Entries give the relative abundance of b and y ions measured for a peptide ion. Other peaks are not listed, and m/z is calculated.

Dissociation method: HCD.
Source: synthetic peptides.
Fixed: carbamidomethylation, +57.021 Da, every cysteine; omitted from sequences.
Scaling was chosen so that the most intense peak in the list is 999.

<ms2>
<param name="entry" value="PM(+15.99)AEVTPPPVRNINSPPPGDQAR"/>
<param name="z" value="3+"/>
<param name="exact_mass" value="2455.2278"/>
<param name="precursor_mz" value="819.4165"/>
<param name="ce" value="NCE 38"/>
<mass_to_charge>175.119 245.095 246.156 316.133 370.688 374.215 419.214 445.175 489.242 544.244 643.316 645.291 711.366 740.369 809.426 810.414 837.421 857.953 906.479 907.467 924.453 957.003 1006.537 1038.496 1071.059 1106.577 1151.580 1265.623 1421.724</mass_to_charge>
<intensity>199 675 30 294 39 566 32 285 23 63 75 20 15 100 59 15 251 192 999 396 80 309 248 63 81 252 25 55 18</intensity>
<assignment>"y1" "b2" "y2" "b3" "y7^2+" "y3" "y8^2+" "b4" "y4" "b5" "y6" "b6" "y13^2+" "y7" "y15^2+" "b15^2+" "y8" "y16^2+" "y17^2+" "b17^2+" "y9" "y18^2+" "y19^2+" "y10" "y20^2+" "y21^2+" "y11" "y12" "y13"</assignment>
</ms2>

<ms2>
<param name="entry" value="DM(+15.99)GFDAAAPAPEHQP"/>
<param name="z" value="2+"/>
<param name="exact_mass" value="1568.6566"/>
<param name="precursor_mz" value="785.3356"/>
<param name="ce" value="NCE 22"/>
<mass_to_charge>116.071 244.129 263.070 320.091 381.188 467.159 510.231 582.186 607.283 653.224 654.304 663.775 678.321 724.261 727.804 775.373 795.298 846.410 892.351 917.448 963.388 988.485 1103.512 1189.483 1250.580 1307.601 1326.542</mass_to_charge>
<intensity>9 10 95 65 35 92 9 89 303 125 13 6 33 240 172 999 510 343 15 152 107 87 118 8 10 55 8</intensity>
<assignment>"y1" "y2" "b2" "b3" "y3" "b4" "y4" "b5" "y5" "b6" "y13^2+" "b13^2+" "y6" "b7" "b14^2+" "y7" "b8" "y8" "b9" "y9" "b10" "y10" "y11" "b12" "y12" "y13" "b13"</assignment>
</ms2>

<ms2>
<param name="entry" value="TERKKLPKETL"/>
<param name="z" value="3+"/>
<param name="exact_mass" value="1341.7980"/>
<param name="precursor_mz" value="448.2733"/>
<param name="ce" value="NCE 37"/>
<mass_to_charge>132.102 231.098 233.150 258.150 294.174 322.198 378.740 387.199 427.266 490.287 491.314 515.294 555.835 587.340 606.359 643.389 700.424 756.473</mass_to_charge>
<intensity>731 235 376 85 207 553 819 347 99 301 333 452 255 979 222 999 97 362</intensity>
<assignment>"y1" "b2" "y2" "b4^2+" "y5^2+" "b5^2+" "b6^2+" "b3" "b7^2+" "y4" "b8^2+" "b4" "b9^2+" "y5" "b10^2+" "b5" "y6" "b6"</assignment>
</ms2>

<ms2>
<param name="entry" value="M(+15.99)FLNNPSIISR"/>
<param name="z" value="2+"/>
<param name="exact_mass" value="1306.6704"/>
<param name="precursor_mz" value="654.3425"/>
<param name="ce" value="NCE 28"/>
<mass_to_charge>175.119 262.151 295.111 375.235 408.195 488.319 522.238 575.351 636.281 672.404 786.447 900.490 1013.574 1046.534 1160.642</mass_to_charge>
<intensity>113 190 476 218 518 51 106 69 240 999 396 880 549 20 27</intensity>
<assignment>"y1" "y2" "b2" "y3" "b3" "y4" "b4" "y5" "b5" "y6" "y7" "y8" "y9" "b9" "y10"</assignment>
</ms2>

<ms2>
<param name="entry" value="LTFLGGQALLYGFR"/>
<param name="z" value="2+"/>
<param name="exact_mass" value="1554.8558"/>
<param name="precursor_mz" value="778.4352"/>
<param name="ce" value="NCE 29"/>
<mass_to_charge>175.119 215.139 362.207 379.209 542.272 597.835 655.356 717.393 768.440 839.477 967.536 1024.557 1081.579 1194.663 1341.731</mass_to_charge>
<intensity>430 308 215 177 245 56 204 70 210 321 129 332 999 254 110</intensity>
<assignment>"y1" "b2" "b3" "y3" "y4" "y11^2+" "y5" "b7" "y6" "y7" "y8" "y9" "y10" "y11" "y12"</assignment>
</ms2>

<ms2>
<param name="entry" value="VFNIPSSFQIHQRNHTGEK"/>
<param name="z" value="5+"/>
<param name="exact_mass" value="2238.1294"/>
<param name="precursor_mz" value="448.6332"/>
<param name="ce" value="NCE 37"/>
<mass_to_charge>147.113 247.144 333.177 361.187 434.225 474.271 485.247 553.776 571.283 610.318 674.347 685.326 747.882 791.398 834.914 841.427 969.486 1106.545 1219.629</mass_to_charge>
<intensity>561 989 359 999 446 123 147 531 124 418 200 52 152 118 225 173 256 294 56</intensity>
<assignment>"y1" "b2" "y3" "b3" "y4" "b4" "y8^2+" "y9^2+" "y5" "y10^2+" "y11^2+" "y6" "y12^2+" "y13^2+" "y14^2+" "y7" "y8" "y9" "y10"</assignment>
</ms2>

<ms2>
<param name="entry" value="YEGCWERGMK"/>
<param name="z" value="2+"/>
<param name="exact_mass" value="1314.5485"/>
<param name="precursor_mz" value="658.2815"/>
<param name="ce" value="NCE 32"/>
<mass_to_charge>147.113 278.153 293.113 335.175 350.135 403.703 483.718 491.198 491.276 510.165 512.229 519.709 576.750 620.318 806.398 966.428 981.388 1023.450 1038.410 1152.492 1169.450</mass_to_charge>
<intensity>247 31 397 59 93 26 52 12 175 16 634 17 353 160 316 138 49 999 54 235 146</intensity>
<assignment>"y1" "y2" "b2" "y3" "b3" "y6^2+" "y7^2+" "b7^2+" "y4" "b4" "y8^2+" "b8^2+" "y9^2+" "y5" "y6" "y7" "b7" "y8" "b8" "y9" "b9"</assignment>
</ms2>

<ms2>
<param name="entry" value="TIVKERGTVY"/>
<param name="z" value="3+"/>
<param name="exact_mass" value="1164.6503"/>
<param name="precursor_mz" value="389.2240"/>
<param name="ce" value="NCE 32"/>
<mass_to_charge>182.081 215.139 281.150 314.207 364.227 392.737 426.732 443.261 476.267 492.795 532.809 571.345 595.320 724.362 727.446 784.468 852.457 885.515 951.526</mass_to_charge>
<intensity>999 534 21 30 16 37 70 77 45 17 6 17 26 86 23 25 82 77 10</intensity>
<assignment>"y1" "b2" "y2" "b3" "b6^2+" "b7^2+" "y7^2+" "b8^2+" "y8^2+" "b9^2+" "y9^2+" "b5" "y5" "y6" "b6" "b7" "y7" "b8" "y8"</assignment>
</ms2>

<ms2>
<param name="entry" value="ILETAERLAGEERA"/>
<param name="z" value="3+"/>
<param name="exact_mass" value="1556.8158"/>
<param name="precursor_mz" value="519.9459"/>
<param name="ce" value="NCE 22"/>
<mass_to_charge>227.175 246.156 281.135 316.654 356.218 375.199 407.227 451.246 457.266 463.769 499.287 504.241 515.767 528.303 551.286 561.263 592.320 601.810 632.300 666.331 722.873 734.891 745.384 813.446 926.531</mass_to_charge>
<intensity>219 2 2 2 31 10 9 9 8 10 22 3 33 5 52 32 2 208 10 999 227 2 2 3 2</intensity>
<assignment>"b2" "y2" "y5^2+" "y6^2+" "b3" "y3" "b7^2+" "y8^2+" "b4" "b8^2+" "b9^2+" "y4" "y9^2+" "b5" "y10^2+" "y5" "b11^2+" "y11^2+" "y6" "y12^2+" "y13^2+" "b13^2+" "y7" "b7" "b8"</assignment>
</ms2>

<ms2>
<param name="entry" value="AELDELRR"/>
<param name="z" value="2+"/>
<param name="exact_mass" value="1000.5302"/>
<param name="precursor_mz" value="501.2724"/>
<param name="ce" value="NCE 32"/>
<mass_to_charge>175.119 201.087 287.177 331.220 344.690 401.233 429.198 444.304 465.754 558.241 573.347 688.374 801.458 827.426</mass_to_charge>
<intensity>423 520 999 39 106 932 43 69 179 16 65 118 99 200</intensity>
<assignment>"y1" "b2" "y4^2+" "y2" "y5^2+" "y6^2+" "b4" "y3" "y7^2+" "b5" "y4" "y5" "y6" "b7"</assignment>
</ms2>

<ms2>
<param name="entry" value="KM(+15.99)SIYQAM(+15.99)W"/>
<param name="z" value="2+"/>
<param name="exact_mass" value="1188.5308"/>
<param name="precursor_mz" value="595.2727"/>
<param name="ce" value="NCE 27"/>
<mass_to_charge>205.097 276.138 320.162 352.133 363.170 384.191 419.710 423.170 476.254 493.228 551.228 639.317 714.292 767.376 838.413 914.408 985.448</mass_to_charge>
<intensity>925 99 28 999 87 390 701 342 306 199 101 272 162 434 913 9 623</intensity>
<assignment>"y1" "b2" "b5^2+" "y2" "b3" "b6^2+" "b7^2+" "y3" "b4" "b8^2+" "y4" "b5" "y5" "b6" "b7" "y7" "b8"</assignment>
</ms2>